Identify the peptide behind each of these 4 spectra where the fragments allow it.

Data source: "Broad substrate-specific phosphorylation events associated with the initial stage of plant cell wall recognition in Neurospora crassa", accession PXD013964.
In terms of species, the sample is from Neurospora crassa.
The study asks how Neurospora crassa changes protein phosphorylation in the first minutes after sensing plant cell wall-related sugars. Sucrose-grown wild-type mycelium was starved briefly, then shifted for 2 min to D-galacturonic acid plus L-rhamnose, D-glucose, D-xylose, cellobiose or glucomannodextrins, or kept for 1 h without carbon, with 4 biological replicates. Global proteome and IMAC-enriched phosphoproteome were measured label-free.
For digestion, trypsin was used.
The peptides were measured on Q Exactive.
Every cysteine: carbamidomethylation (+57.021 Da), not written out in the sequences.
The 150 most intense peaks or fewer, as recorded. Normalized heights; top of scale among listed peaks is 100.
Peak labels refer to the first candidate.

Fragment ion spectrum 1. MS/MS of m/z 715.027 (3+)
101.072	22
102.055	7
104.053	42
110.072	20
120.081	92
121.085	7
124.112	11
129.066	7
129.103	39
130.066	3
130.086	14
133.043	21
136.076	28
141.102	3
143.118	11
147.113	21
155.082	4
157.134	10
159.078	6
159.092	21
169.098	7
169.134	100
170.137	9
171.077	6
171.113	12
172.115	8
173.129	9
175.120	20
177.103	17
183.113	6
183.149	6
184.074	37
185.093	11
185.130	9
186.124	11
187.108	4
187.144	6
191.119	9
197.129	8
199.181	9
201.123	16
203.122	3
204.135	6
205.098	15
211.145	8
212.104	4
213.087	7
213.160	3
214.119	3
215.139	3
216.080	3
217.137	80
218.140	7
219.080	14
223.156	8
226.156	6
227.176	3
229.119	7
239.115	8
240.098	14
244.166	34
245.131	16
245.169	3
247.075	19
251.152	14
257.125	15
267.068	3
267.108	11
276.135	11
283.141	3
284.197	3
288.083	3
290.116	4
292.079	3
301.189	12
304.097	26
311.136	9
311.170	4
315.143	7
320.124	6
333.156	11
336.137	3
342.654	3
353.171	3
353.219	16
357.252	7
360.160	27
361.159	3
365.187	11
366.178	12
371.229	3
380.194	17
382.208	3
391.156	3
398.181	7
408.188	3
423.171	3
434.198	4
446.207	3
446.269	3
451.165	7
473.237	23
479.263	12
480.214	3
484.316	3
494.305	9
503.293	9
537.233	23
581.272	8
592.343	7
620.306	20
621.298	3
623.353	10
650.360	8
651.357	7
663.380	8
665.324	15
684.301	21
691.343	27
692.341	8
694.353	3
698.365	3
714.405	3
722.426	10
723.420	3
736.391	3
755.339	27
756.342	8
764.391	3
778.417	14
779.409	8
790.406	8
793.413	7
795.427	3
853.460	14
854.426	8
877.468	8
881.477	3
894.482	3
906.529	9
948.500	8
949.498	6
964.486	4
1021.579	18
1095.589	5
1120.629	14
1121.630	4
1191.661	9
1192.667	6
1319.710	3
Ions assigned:
147.11  y1 +K
244.17  y2 +P
357.25  y3 +L
494.31  y4 +H
623.35  y5 +E
722.43  y6 +V
906.53  y8 +AL
1021.58  y9 +D
1120.63  y10 +V
1191.66  y11 +A
1319.71  y12 +Q
245.13  b2 +IM
360.16  b3 +D
129.10  y1-H2O
130.09  y1-NH3
226.16  y2-H2O
217.14  a2
284.20  int. ALV
304.10  int. DMG
333.16  int. GFQ
336.14  int. MGF
366.18  int. VEH
380.19  int. EHL
451.17  int. DMGF
479.26  int. LVEH
101.07  imm(Q)
102.06  imm(E)
104.05  imm(M)
110.07  imm(H)
120.08  imm(F)
121.09  imm(F) isotope
218.14  a2 isotope
245.17  y2 isotope
1121.63  y10 isotope
1192.67  y11 isotope
Proposed peptide: IMDMGFQQAVDALVEHLPK at M+1 (probable); alternatively IMDMGFQ(deam)QAVDALVEHLPK (outside chance); alternatively IMDMGFQQ(deam)AVDALVEHLPK (outside chance)
The extra dalton could be deamidation or an isotope peak.
Explained intensity: 36%

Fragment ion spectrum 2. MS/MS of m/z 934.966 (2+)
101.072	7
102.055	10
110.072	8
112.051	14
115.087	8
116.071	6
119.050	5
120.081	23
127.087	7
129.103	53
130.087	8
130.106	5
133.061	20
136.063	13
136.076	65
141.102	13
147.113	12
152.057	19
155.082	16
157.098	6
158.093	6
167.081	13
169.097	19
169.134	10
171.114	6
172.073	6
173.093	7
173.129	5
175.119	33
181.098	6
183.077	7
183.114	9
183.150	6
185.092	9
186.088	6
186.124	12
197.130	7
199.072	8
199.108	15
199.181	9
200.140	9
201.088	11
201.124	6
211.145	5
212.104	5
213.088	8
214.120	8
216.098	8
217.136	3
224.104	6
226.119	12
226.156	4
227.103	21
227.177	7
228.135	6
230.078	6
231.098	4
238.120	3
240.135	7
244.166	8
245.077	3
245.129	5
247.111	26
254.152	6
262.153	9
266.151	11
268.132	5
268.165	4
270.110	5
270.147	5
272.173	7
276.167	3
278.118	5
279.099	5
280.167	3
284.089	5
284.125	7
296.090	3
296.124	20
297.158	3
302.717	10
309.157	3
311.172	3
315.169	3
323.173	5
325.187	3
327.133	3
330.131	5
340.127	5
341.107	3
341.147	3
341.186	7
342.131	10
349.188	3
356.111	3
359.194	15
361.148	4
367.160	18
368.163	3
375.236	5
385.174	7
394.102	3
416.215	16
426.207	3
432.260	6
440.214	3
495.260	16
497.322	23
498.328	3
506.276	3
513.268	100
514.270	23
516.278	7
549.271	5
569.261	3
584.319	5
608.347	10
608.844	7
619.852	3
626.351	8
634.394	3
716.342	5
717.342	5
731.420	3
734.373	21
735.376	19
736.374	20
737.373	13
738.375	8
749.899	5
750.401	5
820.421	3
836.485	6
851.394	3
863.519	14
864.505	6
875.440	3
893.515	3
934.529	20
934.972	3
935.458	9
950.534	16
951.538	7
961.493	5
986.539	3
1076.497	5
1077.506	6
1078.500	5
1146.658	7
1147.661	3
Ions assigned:
147.11  y1 +K
359.19  y3 +PD
416.22  y4 +G
513.27  y5 +P
626.35  y6 +L
836.49  y8 +PL
893.52  y9 +G
950.53  y10 +G
1146.66  y12 +PV
201.12  b2 +LS
129.10  y1-H2O
130.09  y1-NH3
341.19  y3-H2O
495.26  y5-H2O
608.35  y6-H2O
749.90  y16-H3PO4++
183.11  b2-H2O
254.15  b3-H2O
311.17  b4-H2O
820.42  b9-H3PO4
173.13  a2
244.17  a3
212.10  int. GGP
214.12  int. VGG
216.10  int. SAG
226.12  int. AGP
268.17  int. GPL
270.11  int. GPD
284.13  int. GPE
325.19  int. GGPL
367.16  int. PGPD
394.10  int. PES(ph)
102.06  imm(E)
130.11  y1-H2O isotope
368.16  int. PGPD isotope
514.27  y5 isotope
750.40  y16-H3PO4++ isotope
951.54  y10 isotope
1147.66  y12 isotope
Proposed peptide: LSAGPES(ph)PVGGPLLPGPDK at M+1 (secure)
Explained intensity: 32%

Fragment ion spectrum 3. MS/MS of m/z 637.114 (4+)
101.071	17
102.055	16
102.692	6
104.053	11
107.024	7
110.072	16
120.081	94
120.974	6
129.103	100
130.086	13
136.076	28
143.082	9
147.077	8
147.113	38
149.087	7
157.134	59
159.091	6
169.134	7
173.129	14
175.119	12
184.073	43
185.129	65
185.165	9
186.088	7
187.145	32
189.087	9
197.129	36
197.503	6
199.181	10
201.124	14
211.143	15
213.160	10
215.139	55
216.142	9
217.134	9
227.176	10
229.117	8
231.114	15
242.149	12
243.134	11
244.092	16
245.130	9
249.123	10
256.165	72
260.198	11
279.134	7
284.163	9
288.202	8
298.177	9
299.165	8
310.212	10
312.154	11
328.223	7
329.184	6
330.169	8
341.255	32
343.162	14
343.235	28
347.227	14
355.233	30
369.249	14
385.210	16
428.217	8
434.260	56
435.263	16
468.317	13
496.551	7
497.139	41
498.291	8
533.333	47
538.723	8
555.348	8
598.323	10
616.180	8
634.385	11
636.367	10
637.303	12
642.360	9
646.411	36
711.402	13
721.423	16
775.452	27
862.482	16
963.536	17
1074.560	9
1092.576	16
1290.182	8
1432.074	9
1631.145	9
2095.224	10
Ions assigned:
147.11  y1 +K
260.20  y2 +L
347.23  y3 +S
434.26  y4 +S
533.33  y5 +V
646.41  y6 +L
775.45  y7 +E
862.48  y8 +S
963.54  y9 +T
1092.58  y10 +E
185.13  b2 +IA
256.17  b3 +A
369.25  b4 +I
468.32  b5 +V
711.40  b7 +DQ
129.10  y1-H2O
130.09  y1-NH3
1074.56  y10-H2O
157.13  a2
341.26  a4
310.21  int. LTL-H2O
328.22  int. LTL
329.18  int. QIS
343.16  int. VDQ
355.23  int. AAIV
101.07  imm(Q)
102.06  imm(E)
435.26  y4 isotope
Proposed peptide: IAAIVDQISTLTLLETSELVSSLK at M+1 (secure)
Explained intensity: 47%

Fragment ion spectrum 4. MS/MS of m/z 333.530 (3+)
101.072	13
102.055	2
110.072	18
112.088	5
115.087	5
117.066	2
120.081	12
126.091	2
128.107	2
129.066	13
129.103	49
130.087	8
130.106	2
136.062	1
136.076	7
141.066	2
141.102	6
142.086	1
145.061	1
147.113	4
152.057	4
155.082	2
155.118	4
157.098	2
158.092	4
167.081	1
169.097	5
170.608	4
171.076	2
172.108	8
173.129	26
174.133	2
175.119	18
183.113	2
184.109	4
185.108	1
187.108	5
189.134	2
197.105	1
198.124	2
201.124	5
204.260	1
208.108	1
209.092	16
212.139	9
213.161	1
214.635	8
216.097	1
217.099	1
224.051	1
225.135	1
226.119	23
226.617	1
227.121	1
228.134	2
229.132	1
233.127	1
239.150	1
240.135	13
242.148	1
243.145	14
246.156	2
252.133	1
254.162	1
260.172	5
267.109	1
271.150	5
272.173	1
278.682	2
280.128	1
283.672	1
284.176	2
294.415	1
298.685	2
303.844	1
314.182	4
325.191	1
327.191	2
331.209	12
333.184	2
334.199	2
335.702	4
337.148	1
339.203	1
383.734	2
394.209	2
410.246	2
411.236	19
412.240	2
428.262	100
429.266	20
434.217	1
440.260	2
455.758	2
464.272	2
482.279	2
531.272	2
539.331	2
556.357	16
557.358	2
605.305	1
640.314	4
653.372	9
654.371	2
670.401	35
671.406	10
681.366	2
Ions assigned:
189.13  y1 +R(me)
260.17  y2 +A
331.21  y3 +A
428.26  y4 +P
214.64  y4++
556.36  y5 +K
278.68  y5++
670.40  y6 +N
335.70  y6++
464.27  y9++ +GSI
129.07  b2 +AG
216.10  b3 +S
172.11  y1-NH3
243.15  y2-NH3
314.18  y3-NH3
411.24  y4-NH3
539.33  y5-NH3
653.37  y6-NH3
327.19  y6-NH3++
383.73  y7-NH3++
455.76  y9-NH3++
101.07  a2
117.07  int. GS-CO
141.10  int. PA-CO
145.06  int. GS
169.10  int. PA
173.13  int. SI-CO
183.11  int. SI-H2O
201.12  int. SI
228.13  int. IN
240.14  int. PAA
174.13  int. SI-CO isotope
412.24  y4-NH3 isotope
429.27  y4 isotope
557.36  y5 isotope
654.37  y6-NH3 isotope
671.41  y6 isotope
Proposed peptide: AGSINKPAAR(me) (favoured)